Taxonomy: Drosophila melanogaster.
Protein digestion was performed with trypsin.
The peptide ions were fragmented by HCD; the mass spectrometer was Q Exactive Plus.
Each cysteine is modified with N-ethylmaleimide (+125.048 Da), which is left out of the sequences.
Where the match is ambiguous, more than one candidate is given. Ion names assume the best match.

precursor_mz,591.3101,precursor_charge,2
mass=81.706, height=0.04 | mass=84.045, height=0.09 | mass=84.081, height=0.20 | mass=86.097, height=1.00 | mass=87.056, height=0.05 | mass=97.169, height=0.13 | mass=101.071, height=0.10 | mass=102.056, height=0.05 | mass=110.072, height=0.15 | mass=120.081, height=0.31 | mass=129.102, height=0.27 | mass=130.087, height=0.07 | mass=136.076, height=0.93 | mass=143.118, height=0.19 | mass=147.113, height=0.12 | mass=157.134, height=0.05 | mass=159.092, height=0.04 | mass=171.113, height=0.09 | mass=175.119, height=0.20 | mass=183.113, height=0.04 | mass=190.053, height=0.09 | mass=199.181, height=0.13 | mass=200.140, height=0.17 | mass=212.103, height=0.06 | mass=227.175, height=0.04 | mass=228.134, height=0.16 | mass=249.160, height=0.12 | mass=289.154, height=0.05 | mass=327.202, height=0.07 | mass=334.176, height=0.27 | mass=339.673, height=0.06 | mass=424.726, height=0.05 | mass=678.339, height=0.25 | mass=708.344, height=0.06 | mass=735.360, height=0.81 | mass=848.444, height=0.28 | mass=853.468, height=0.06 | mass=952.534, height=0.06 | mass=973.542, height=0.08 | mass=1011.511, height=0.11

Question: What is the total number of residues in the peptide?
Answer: The peptide is 10 residues long.

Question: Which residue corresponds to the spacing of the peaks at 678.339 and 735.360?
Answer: The observed gap, 57.021, agrees with the residue mass of glycine (G), 57.021.

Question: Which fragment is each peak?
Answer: y1 175.12, y5 678.34, y5++ 339.67, y6 735.36, y7 848.44, y7++ 424.73, y8 1011.51, b2 171.11, b3 334.18, a2 143.12, imm(Q-NH3) 84.05, imm(L/I) 86.10, imm(Q) 101.07, imm(F) 120.08, imm(Y) 136.08

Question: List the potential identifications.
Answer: GLYLGPQFMR
Assignment confidence: 0.99

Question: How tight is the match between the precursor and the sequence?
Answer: The mass error is -0.6 ppm, as the calculated m/z is 591.3104.

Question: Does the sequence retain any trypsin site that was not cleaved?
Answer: No missed cleavages.